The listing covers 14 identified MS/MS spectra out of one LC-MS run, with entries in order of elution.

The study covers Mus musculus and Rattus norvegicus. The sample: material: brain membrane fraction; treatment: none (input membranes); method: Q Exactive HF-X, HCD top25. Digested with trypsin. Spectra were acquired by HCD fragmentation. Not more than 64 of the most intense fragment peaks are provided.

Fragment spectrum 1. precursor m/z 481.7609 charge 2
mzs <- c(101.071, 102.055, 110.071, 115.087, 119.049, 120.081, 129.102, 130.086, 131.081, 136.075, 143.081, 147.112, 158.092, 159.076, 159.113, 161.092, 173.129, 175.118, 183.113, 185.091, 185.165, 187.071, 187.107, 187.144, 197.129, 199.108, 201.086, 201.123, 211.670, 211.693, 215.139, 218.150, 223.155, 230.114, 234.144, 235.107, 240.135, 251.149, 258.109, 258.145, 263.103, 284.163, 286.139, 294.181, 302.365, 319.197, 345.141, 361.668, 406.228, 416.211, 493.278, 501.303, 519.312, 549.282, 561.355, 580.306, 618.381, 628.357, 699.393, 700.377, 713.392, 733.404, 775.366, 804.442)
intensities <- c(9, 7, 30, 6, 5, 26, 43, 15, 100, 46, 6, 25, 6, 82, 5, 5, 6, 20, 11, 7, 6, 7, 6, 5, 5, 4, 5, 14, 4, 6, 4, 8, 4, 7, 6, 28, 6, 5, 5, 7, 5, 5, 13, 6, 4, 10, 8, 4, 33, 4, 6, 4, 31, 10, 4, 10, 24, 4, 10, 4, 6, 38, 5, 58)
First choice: SAADVISTAK
ID confidence: firm
Calculated mass: 961.5080 Da
Bonds covered: 8 of 9
Observed mass: 961.507 Da
Order not fixed by the main ion series: S1-A2
Fragment annotation: 115.087 -> AA-CO internal, 129.102 -> y1-H2O, 130.086 -> y1-NH3, 131.081 -> a2, 143.081 -> AA internal, 147.112 -> y1, 159.076 -> b2, 187.071 -> AD internal, 201.123 -> y2-NH3, 218.150 -> y2, 230.114 -> b3, 258.109 -> AAD internal, 286.139 -> ADV internal, 319.197 -> y3, 345.141 -> b4, 406.228 -> y4, 501.303 -> y5-H2O, 519.312 -> y5, 618.381 -> y6, 733.404 -> y7, 804.442 -> y8

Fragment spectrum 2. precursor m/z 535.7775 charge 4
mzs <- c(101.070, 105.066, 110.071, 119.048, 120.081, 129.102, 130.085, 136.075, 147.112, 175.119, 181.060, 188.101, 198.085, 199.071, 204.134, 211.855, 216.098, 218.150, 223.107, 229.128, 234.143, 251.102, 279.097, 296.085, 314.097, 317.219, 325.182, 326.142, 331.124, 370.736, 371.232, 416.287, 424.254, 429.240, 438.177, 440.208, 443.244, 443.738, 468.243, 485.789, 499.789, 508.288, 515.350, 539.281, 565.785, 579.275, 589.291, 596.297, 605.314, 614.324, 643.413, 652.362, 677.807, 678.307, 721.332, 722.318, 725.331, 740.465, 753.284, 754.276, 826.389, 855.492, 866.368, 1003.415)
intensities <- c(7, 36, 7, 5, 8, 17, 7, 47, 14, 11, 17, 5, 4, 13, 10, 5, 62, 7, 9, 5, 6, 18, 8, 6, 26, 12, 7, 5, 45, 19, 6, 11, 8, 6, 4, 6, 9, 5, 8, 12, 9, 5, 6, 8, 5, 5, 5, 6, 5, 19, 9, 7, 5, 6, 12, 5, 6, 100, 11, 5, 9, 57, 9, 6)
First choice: LRDDKTGVIQTSTEQSFSK
ID confidence: good
Calculated mass: 2139.0808 Da
Bonds covered: 9 of 18
From protein: Microtubule-associated protein 2 (Map2, P20357)
Position in protein: 461-479
Observed mass: 2139.081 Da
Order not fixed by the main ion series: L1-V8, Q10-T11, S16-F17
Fragment annotation: 101.070 -> immonium Q, 120.081 -> immonium F, 129.102 -> y1-H2O, 130.085 -> y1-NH3, 147.112 -> y1, 234.143 -> y2, 443.244 -> b8 2+, 443.738 -> b8 2+ isotope, 468.243 -> y4, 499.789 -> b9 2+, 579.275 -> y5-NH3, 596.297 -> y5, 605.314 -> b11-H2O 2+, 614.324 -> b11 2+, 725.331 -> y6, 826.389 -> y7
Probably mixed in: SQDPGAVVLGK (2+), giving 204.134 -> y2, 216.098 -> b2, 317.219 -> y3, 331.124 -> b3, 416.287 -> y4, 515.350 -> y5, 643.413 -> y7, 740.465 -> y8, 855.492 -> y9

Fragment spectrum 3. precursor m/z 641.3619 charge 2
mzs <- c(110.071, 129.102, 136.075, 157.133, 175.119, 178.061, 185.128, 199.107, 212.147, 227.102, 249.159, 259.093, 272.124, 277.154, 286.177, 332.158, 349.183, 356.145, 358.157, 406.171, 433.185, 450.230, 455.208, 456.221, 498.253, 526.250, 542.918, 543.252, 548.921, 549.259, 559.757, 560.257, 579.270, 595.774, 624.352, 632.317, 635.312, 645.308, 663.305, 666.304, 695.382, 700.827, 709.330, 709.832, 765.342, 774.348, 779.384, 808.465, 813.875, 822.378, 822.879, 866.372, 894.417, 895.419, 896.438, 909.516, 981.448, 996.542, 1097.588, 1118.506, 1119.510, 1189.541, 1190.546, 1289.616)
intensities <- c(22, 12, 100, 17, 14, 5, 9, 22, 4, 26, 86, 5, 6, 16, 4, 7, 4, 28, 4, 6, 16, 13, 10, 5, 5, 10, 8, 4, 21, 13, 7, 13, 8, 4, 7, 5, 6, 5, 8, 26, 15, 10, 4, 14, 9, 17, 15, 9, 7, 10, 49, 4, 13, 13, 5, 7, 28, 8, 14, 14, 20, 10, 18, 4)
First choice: AITSTLASSFKR
ID confidence: good
Calculated mass: 1280.7089 Da
Bonds covered: 7 of 11
Observed mass: 1280.709 Da
Order not fixed by the main ion series: A1-I2, S8-K11
Fragment annotation: 157.133 -> a2, 175.119 -> y1, 185.128 -> b2, 286.177 -> b3, 624.352 -> y5, 695.382 -> y6, 808.465 -> y7, 909.516 -> y8, 996.542 -> y9, 1097.588 -> y10
Probably mixed in: YLPEEVAHSDISETSSR (3+), giving 277.154 -> b2, 349.183 -> y3, 450.230 -> y4, 579.270 -> y5, 666.304 -> y6, 779.384 -> y7, 894.417 -> y8, 981.448 -> y9, 1118.506 -> y10, 1189.541 -> y11

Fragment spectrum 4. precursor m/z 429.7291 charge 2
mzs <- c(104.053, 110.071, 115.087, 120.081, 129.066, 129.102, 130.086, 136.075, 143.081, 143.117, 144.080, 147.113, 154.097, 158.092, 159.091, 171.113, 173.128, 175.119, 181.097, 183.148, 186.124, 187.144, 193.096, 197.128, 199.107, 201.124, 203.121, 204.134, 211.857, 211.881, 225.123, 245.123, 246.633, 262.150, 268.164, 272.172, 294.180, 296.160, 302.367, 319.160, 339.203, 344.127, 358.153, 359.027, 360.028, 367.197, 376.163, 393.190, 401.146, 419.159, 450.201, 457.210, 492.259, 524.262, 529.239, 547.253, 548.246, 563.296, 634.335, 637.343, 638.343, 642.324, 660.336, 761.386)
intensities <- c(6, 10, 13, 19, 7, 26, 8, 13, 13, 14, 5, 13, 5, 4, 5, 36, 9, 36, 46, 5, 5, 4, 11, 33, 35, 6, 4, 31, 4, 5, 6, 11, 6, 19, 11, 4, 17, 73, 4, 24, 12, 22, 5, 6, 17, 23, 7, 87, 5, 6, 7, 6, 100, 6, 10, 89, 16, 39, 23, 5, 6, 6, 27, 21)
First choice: (-17.03)-QIAAVMSR
ID confidence: firm
Calculated mass: 857.4429 Da
Bonds covered: 6 of 7
Observed mass: 857.444 Da
Order not fixed by the main ion series: Q1-I2
Fragment annotation: 104.053 -> immonium M, 115.087 -> AA-CO internal, 143.081 -> AA internal, 143.117 -> AV-CO internal, 158.092 -> y1-NH3, 171.113 -> AV internal, 175.119 -> y1, 197.128 -> a2, 225.123 -> b2, 245.123 -> y2-NH3, 246.633 -> y4 2+, 262.150 -> y2, 268.164 -> a3, 296.160 -> b3, 339.203 -> a4, 367.197 -> b4, 376.163 -> y3-NH3, 393.190 -> y3, 492.259 -> y4, 563.296 -> y5, 634.335 -> y6

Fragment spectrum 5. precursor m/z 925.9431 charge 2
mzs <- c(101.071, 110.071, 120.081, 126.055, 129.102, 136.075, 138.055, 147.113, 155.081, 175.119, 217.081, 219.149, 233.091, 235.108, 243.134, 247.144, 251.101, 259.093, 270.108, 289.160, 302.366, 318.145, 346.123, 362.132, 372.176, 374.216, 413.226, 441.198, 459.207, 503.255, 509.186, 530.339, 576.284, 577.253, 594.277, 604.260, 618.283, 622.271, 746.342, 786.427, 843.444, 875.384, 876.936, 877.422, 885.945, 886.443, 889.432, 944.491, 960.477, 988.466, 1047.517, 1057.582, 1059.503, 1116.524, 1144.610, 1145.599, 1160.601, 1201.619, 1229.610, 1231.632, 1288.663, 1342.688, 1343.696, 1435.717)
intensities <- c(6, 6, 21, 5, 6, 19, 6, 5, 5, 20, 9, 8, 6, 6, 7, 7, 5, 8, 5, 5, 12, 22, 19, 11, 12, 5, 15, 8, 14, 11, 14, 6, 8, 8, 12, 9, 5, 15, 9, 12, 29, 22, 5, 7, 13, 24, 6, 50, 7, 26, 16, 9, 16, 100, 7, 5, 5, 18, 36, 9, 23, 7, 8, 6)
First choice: YSEELIGALEQDEQAR
ID confidence: firm
Calculated mass: 1849.8694 Da
Bonds covered: 12 of 15
Observed mass: 1849.872 Da
Order not fixed by the main ion series: Y1-S2, Q14-A15
Fragment annotation: 101.071 -> immonium Q, 136.075 -> immonium Y, 175.119 -> y1, 233.091 -> b2-H2O, 251.101 -> b2, 346.123 -> SEE internal, 362.132 -> b3-H2O, 372.176 -> EEL internal, 374.216 -> y3, 459.207 -> SEEL internal, 503.255 -> y4, 509.186 -> b4, 594.277 -> a5, 604.260 -> b5-H2O, 618.283 -> y5, 622.271 -> b5, 746.342 -> y6, 875.384 -> y7, 988.466 -> y8, 1059.503 -> y9, 1116.524 -> y10, 1229.610 -> y11, 1342.688 -> y12, 1343.696 -> y12 isotope

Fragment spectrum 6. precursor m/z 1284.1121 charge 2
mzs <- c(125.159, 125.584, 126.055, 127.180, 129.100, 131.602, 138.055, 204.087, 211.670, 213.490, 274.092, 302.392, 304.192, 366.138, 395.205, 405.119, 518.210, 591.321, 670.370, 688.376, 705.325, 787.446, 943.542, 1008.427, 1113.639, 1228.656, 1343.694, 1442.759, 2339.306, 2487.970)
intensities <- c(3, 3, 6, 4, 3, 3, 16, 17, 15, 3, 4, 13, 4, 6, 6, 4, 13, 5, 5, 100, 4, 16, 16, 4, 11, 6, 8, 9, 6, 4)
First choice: ISDSDISDYEVDDGIGVVPPVGYR
ID confidence: good
Calculated mass: 2566.2075 Da
Bonds covered: 10 of 23
Observed mass: 2566.210 Da
Order not fixed by the main ion series: I1-D5, I6-E10, G14-I15, G16-V17, P20-V21, G22-R24
Fragment annotation: 395.205 -> y3, 405.119 -> SDSD internal, 518.210 -> b5, 591.321 -> y5, 688.376 -> y6, 787.446 -> y7, 943.542 -> y9, 1113.639 -> y11, 1228.656 -> y12, 1343.694 -> y13, 1442.759 -> y14

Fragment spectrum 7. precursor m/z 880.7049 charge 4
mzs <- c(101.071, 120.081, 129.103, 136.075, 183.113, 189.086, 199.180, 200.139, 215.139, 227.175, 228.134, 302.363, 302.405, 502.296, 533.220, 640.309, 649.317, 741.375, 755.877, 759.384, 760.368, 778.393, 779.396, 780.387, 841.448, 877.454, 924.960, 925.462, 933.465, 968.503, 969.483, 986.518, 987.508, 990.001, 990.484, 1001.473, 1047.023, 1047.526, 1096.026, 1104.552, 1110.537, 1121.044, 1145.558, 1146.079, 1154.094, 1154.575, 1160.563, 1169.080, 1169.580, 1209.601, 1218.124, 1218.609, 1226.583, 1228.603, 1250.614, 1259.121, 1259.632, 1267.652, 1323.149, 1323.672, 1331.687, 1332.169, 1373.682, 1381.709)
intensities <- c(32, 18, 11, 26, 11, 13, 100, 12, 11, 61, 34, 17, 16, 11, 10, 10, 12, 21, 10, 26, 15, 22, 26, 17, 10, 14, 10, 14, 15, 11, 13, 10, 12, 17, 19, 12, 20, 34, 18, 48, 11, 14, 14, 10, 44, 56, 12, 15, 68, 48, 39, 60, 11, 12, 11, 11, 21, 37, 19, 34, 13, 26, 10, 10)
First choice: LLTGSSEAVQVQVDNLQNLHDELEKQEGGLQK
ID confidence: good
Calculated mass: 3518.7853 Da
Bonds covered: 13 of 31
From protein: Nesprin-1 (Syne1, Q6ZWR6)
Position in protein: 7161-7192
Observed mass: 3518.790 Da
Order not fixed by the main ion series: T3-A8, Q17-L19, D21-E27, G28-K32
Fragment annotation: 101.071 -> immonium Q, 129.103 -> y1-H2O, 199.180 -> a2, 200.139 -> VQ-CO internal, 215.139 -> LT internal, 227.175 -> b2, 228.134 -> VQ internal, 502.296 -> y5, 741.375 -> b8-H2O, 755.877 -> y13 2+, 759.384 -> b8, 924.960 -> y16-NH3 2+, 925.462 -> y16-NH3 2+ isotope, 933.465 -> y16 2+, 968.503 -> b10-H2O, 969.483 -> b10-NH3, 986.518 -> b10, 987.508 -> b10 isotope, 990.001 -> y17 2+, 1047.023 -> y18 2+, 1047.526 -> y18 2+ isotope, 1096.026 -> y19-NH3 2+, 1104.552 -> y19 2+, 1145.558 -> y20-NH3 2+, 1146.079 -> y20-NH3 2+ isotope, 1154.094 -> y20 2+, 1209.601 -> y21-NH3 2+, 1218.124 -> y21 2+, 1218.609 -> y21 2+ isotope, 1259.121 -> y22-NH3 2+, 1259.632 -> y22-NH3 2+ isotope, 1267.652 -> y22 2+, 1323.149 -> y23-NH3 2+, 1323.672 -> y23-NH3 2+ isotope, 1331.687 -> y23 2+, 1332.169 -> y23 2+ isotope, 1373.682 -> y12

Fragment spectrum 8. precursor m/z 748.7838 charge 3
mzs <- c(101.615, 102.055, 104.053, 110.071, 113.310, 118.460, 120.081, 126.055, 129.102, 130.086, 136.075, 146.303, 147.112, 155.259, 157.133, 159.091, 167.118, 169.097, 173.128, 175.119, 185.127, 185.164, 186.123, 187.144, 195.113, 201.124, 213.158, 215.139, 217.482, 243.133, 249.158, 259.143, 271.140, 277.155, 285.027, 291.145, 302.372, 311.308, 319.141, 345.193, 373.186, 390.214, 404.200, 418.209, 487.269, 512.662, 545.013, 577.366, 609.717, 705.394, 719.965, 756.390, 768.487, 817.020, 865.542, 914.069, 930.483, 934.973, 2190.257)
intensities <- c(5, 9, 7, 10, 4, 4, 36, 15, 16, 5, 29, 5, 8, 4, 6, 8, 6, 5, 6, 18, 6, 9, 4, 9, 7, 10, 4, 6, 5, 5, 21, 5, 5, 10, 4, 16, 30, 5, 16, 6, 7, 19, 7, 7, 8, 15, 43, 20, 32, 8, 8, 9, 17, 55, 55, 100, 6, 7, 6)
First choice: VGGGFPPPPPARPPPVLLPLLR
ID confidence: good
Calculated mass: 2243.3307 Da
Bonds covered: 7 of 21
From protein: non-specific serine/threonine protein kinase (Lmtk3, A0A3B2WCD2)
Position in protein: 1323-1344
Observed mass: 2243.330 Da
Order not fixed by the main ion series: V1-G4, P10-L21
Fragment annotation: 120.081 -> immonium F, 129.102 -> a2, 175.119 -> y1, 186.123 -> a3, 271.140 -> b4, 319.141 -> GGGF internal, 390.214 -> a5, 418.209 -> b5, 719.965 -> y13 2+, 768.487 -> y14 2+, 817.020 -> y15 2+, 865.542 -> y16 2+, 914.069 -> y17 2+

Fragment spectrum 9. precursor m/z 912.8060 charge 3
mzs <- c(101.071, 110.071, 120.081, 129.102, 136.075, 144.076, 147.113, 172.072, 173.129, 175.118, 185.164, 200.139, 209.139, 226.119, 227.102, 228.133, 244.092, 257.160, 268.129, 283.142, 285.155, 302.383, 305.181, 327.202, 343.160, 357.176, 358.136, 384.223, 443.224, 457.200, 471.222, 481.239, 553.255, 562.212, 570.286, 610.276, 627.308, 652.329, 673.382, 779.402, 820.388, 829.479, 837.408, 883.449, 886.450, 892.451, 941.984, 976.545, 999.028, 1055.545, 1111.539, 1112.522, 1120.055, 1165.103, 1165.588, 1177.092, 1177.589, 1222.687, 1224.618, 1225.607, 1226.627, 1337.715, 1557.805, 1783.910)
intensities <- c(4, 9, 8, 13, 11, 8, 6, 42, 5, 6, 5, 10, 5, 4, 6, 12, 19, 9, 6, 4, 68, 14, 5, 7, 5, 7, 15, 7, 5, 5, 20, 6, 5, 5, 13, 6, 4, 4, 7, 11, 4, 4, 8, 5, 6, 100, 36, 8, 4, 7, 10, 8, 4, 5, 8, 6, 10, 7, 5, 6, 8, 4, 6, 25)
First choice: NGIVNENIVPEGYDFVFRPISASAK
ID confidence: firm
Calculated mass: 2735.3919 Da
Bonds covered: 15 of 24
From protein: Intermembrane lipid transfer protein VPS13A (Vps13a, Q5H8C4)
Position in protein: 237-261
Observed mass: 2735.396 Da
Order not fixed by the main ion series: N1-G2, N7-I8, P10-E11, G12-Y13, F15-V16, P19-A22, S23-A24
Fragment annotation: 120.081 -> immonium F, 129.102 -> y1-H2O, 136.075 -> immonium Y, 144.076 -> a2, 147.113 -> y1, 172.072 -> b2, 200.139 -> y2-H2O, 227.102 -> PE internal, 228.133 -> NI internal, 244.092 -> NE internal, 257.160 -> a3, 268.129 -> b3-NH3, 285.155 -> b3, 305.181 -> y3, 327.202 -> IVN internal, 343.160 -> VNE internal, 357.176 -> ENI internal, 358.136 -> NEN internal, 384.223 -> b4, 457.200 -> VNEN internal, 471.222 -> NENI internal, 481.239 -> b5-NH3, 562.212 -> PEGYD internal, 610.276 -> b6-NH3, 627.308 -> b6, 673.382 -> y7, 779.402 -> y14 2+, 829.479 -> y8, 837.408 -> b8-NH3, 883.449 -> y16-H2O 2+, 892.451 -> y16 2+, 941.984 -> y17 2+, 976.545 -> y9, 1055.545 -> y19 2+, 1120.055 -> y20 2+, 1177.092 -> y21 2+, 1177.589 -> y21 2+ isotope, 1222.687 -> y11, 1226.627 -> y22 2+, 1337.715 -> y12, 1557.805 -> y14, 1783.910 -> y16

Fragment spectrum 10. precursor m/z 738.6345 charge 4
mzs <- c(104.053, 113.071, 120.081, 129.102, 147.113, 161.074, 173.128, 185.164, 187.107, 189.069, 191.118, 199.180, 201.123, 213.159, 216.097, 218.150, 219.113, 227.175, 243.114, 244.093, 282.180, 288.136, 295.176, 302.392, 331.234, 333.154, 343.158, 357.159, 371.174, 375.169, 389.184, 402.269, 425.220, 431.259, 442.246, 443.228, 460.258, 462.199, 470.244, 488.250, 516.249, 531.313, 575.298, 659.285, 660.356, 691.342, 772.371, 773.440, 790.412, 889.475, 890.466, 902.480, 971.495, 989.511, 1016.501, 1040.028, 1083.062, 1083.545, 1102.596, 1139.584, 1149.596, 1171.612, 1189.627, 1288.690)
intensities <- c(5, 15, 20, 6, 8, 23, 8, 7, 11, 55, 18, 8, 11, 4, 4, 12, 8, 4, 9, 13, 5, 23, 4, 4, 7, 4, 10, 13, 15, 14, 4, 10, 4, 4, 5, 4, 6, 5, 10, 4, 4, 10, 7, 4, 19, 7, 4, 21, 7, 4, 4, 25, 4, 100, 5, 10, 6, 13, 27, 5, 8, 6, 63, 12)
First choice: AFNEVIISPAMLHEHLPYVVMEGLNK
ID confidence: good
Calculated mass: 2950.5085 Da
Bonds covered: 10 of 25
Observed mass: 2950.509 Da
Order not fixed by the main ion series: A1-F2, V5-I6, I7-L16, P17-Y18, M21-E22, G23-N25
Fragment annotation: 104.053 -> immonium M, 120.081 -> immonium F, 129.102 -> y1-H2O, 147.113 -> y1, 191.118 -> a2, 219.113 -> b2, 333.154 -> b3, 431.259 -> y4, 462.199 -> b4, 575.298 -> y10 2+, 691.342 -> y6, 790.412 -> y7, 889.475 -> y8, 890.466 -> y8 isotope, 1139.584 -> y20 2+, 1149.596 -> y10
Probably mixed in: GMVSLSEIEEALAK (2+), giving 189.069 -> b2, 218.150 -> y2, 288.136 -> b3, 331.234 -> y3, 375.169 -> b4, 402.269 -> y4, 488.250 -> b5, 531.313 -> y5, 660.356 -> y6, 773.440 -> y7, 902.480 -> y8, 989.511 -> y9, 1102.596 -> y10, 1189.627 -> y11, 1288.690 -> y12

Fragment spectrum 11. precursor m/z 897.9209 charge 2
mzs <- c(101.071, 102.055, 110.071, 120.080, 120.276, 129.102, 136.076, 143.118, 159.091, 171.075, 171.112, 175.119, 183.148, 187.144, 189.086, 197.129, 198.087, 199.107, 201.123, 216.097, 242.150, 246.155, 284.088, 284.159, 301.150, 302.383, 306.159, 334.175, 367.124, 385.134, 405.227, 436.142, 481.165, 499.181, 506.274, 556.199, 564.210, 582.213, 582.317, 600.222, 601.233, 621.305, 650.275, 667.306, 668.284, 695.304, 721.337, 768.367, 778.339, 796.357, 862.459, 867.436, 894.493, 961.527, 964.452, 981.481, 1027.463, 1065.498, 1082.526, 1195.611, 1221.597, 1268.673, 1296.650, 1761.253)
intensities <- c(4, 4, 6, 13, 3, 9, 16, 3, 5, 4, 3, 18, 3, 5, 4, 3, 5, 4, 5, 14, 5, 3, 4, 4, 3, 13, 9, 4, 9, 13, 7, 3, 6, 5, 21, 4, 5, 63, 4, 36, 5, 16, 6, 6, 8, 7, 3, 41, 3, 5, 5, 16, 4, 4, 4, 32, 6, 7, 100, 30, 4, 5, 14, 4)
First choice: (-17.03)-QGDTNTITNVFDTVMR
ID confidence: firm
Calculated mass: 1793.8254 Da
Bonds covered: 13 of 15
Observed mass: 1793.827 Da
Order not fixed by the main ion series: Q1-D3
Fragment annotation: 101.071 -> immonium Q, 120.080 -> immonium F, 175.119 -> y1, 198.087 -> TN-H2O internal, 201.123 -> TV internal, 216.097 -> TN internal, 284.088 -> b3, 306.159 -> y2, 367.124 -> b4-H2O, 385.134 -> b4, 405.227 -> y3, 481.165 -> b5-H2O, 499.181 -> b5, 506.274 -> y4, 582.213 -> b6-H2O, 600.222 -> b6, 601.233 -> b6 isotope, 621.305 -> y5, 695.304 -> b7-H2O, 768.367 -> y6, 867.436 -> y7, 964.452 -> y8-NH3, 981.481 -> y8, 1027.463 -> b10, 1065.498 -> y9-NH3, 1082.526 -> y9, 1195.611 -> y10, 1296.650 -> y11

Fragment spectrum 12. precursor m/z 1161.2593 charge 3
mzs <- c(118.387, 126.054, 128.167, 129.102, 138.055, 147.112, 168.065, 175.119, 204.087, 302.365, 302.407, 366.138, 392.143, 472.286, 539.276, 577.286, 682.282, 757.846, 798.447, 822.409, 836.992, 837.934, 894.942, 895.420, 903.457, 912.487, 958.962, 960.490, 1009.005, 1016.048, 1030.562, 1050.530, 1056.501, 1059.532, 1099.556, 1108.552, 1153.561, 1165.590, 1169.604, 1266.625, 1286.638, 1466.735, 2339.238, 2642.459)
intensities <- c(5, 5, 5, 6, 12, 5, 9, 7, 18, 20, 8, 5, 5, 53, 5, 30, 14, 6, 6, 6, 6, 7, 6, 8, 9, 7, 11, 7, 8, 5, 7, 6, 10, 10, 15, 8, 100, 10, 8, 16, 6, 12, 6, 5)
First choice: AKDRNDLVSGIDEFLDQVTVLPPGEWDPSIR
ID confidence: good
Calculated mass: 3480.7525 Da
Bonds covered: 11 of 30
Observed mass: 3480.756 Da
Order not fixed by the main ion series: A1-V8, S9-I11, E13-D16, T19-V20, P23-D27, P28-I30
Fragment annotation: 175.119 -> y1, 392.143 -> DEF internal, 472.286 -> y4, 577.286 -> y10 2+, 682.282 -> PPGEWD internal, 894.942 -> b16 2+, 912.487 -> b8, 958.962 -> b17 2+, 1050.530 -> b19-NH3 2+, 1056.501 -> y9, 1099.556 -> y19 2+, 1108.552 -> b20 2+, 1153.561 -> y10, 1169.604 -> b11, 1266.625 -> y11, 1466.735 -> y13

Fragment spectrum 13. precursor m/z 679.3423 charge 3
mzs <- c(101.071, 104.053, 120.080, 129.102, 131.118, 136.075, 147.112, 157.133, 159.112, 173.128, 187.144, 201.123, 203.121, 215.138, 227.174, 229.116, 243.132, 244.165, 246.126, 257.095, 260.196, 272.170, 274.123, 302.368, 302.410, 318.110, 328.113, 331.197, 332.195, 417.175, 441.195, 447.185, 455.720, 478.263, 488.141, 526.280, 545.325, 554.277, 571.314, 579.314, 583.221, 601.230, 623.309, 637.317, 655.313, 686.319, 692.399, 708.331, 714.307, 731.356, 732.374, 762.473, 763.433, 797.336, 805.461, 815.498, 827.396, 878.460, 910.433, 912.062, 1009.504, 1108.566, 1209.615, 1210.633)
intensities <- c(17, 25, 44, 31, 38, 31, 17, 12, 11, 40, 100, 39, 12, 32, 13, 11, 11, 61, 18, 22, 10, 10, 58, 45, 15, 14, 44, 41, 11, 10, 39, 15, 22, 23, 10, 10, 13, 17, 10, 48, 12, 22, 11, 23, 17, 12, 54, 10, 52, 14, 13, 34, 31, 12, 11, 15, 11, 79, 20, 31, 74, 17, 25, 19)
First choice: LC(+57.02)PDDLITVMDAITFSPK
ID confidence: firm
Calculated mass: 2035.0006 Da
Bonds covered: 14 of 17
From protein: Neuroblastoma amplified sequence (Nbas, E9Q411)
Position in protein: 1872-1889
Observed mass: 2035.005 Da
Order not fixed by the main ion series: L1-C2, P3-D5
Fragment annotation: 104.053 -> immonium M, 120.080 -> immonium F, 129.102 -> y1-H2O, 147.112 -> y1, 173.128 -> TV-CO internal, 187.144 -> IT-CO internal, 201.123 -> TV internal, 215.138 -> IT internal, 227.174 -> LI internal, 229.116 -> DL internal, 244.165 -> y2, 246.126 -> a2, 274.123 -> b2, 318.110 -> MDA internal, 328.113 -> PDD internal, 331.197 -> y3, 332.195 -> y3 isotope, 417.175 -> VMDA internal, 441.195 -> PDDL internal, 447.185 -> TVMD internal, 478.263 -> y4, 488.141 -> C(+57.02)PDD internal, 554.277 -> PDDLI internal, 579.314 -> y5, 583.221 -> b5-H2O, 601.230 -> b5, 686.319 -> a6, 692.399 -> y6, 714.307 -> b6, 763.433 -> y7, 827.396 -> b7, 878.460 -> y8, 910.433 -> b8-H2O, 1009.504 -> y9, 1108.566 -> y10, 1209.615 -> y11, 1210.633 -> y11 isotope

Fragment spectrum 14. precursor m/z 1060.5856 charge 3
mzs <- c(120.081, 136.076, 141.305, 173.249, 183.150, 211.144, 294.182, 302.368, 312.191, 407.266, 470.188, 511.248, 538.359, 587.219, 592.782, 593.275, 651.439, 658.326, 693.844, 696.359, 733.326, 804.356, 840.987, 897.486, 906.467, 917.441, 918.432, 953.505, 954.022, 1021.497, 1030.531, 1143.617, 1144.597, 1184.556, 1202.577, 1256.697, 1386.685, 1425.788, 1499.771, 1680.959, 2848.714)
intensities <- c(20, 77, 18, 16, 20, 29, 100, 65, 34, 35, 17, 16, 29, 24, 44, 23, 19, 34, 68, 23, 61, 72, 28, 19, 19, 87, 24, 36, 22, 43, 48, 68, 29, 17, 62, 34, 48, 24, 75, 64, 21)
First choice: LPEQDIAQGSYIALPLTLLLLLAGYNHDK
ID confidence: good
Calculated mass: 3178.7278 Da
Bonds covered: 11 of 28
Observed mass: 3178.735 Da
Order not fixed by the main ion series: L1-P2, E3-I6, A7-Y11, I12-A13, P15-L18, G24-K29
Fragment annotation: 136.076 -> immonium Y, 183.150 -> a2, 211.144 -> b2, 312.191 -> a3, 470.188 -> PEQD internal, 538.359 -> PLTLL internal, 651.439 -> PLTLLL internal, 696.359 -> b6, 733.326 -> y6, 804.356 -> y7, 840.987 -> y15 2+, 917.441 -> y8, 918.432 -> y8 isotope, 1021.497 -> b10-H2O, 1030.531 -> y9, 1143.617 -> y10, 1184.556 -> b11-H2O, 1202.577 -> b11, 1256.697 -> y11, 1386.685 -> b13, 1499.771 -> b14, 1680.959 -> y15